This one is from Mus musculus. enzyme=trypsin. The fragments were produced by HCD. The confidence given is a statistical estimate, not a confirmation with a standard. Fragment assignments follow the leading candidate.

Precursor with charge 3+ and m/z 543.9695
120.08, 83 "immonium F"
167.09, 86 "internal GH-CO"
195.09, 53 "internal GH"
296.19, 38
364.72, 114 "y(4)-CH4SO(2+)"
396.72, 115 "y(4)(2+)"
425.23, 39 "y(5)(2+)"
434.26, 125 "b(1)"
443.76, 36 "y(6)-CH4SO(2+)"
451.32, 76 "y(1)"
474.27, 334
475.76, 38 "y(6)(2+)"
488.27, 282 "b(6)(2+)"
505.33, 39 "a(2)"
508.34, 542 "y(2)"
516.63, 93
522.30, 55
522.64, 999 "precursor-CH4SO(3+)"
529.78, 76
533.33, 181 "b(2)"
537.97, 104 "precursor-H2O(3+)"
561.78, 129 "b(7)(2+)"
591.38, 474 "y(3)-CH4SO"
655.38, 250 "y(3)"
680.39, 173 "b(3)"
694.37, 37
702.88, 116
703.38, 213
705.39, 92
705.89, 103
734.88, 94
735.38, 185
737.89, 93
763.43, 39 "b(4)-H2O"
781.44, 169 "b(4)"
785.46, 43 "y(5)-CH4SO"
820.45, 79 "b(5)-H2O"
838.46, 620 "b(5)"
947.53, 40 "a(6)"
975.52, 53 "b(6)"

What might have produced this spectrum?
- (tmtpro)-EVFTGHM(ox)GK(tmtpro)	0.99

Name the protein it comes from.
ATP synthase F(1) complex catalytic subunit beta, mitochondrial (Atp5f1b, P56480), residues 472 to 480.

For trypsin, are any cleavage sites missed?
Missed sites: 0.

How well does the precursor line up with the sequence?
The computed m/z is 543.9687; the error is therefore +1.5 ppm.

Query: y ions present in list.
y1, y2, y3, y4, y5 and y6.